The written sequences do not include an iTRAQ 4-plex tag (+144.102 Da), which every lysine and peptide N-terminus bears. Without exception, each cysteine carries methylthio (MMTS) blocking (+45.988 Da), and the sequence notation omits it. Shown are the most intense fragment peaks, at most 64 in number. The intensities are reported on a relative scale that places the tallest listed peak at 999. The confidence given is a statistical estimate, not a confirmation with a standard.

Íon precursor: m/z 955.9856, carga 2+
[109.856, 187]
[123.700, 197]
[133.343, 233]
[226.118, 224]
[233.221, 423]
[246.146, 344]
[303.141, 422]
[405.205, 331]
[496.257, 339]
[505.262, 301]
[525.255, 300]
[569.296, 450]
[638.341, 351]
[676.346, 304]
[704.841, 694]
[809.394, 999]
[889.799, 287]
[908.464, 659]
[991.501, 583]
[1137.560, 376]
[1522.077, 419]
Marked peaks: y2 +IN = 246.146 | b4 = 525.255 | b5 +L = 638.341 | b7 +GN = 809.394 | b8 +V = 908.464 | b9²⁺ +T = 505.262 | b11 +AG = 1137.560 | b11²⁺ = 569.296 | b13²⁺ +VD = 676.346 | b14²⁺ +G = 704.841 | b9-H2O = 991.501 | b9-H2O²⁺ = 496.257
Interpretation: HAGDLGNVTAGVDGVASIN
Estimated confidence: 0.99
Also possible: none in contention
Formula: C77[13C]3H131N24[15N]O29 | Precursor error: -2.6 ppm | Intensity explained: 68% | Bonds covered: 9 of 18 | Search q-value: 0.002 | Observed mass: 1909.957 Da | Termini: one end was not made by the enzyme | Residues whose order the peaks leave open: H1-D4, G6-N7, A10-G11, V12-D13, V15-S17, I18-N19

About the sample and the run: Organisms in this study: Triticum aestivum and Triticum turgidum subsp. durum. Experimental condition: material: wholemeal flour (grain); extract: total extractable protein (50% 1-propanol, Tris-HCl, DTT), tryptic peptides; itraq mix: control cultivar (114, 116) and ATI-silenced line (115, 117). Protein digestion was performed with trypsin. These spectra were measured on Q Exactive HF.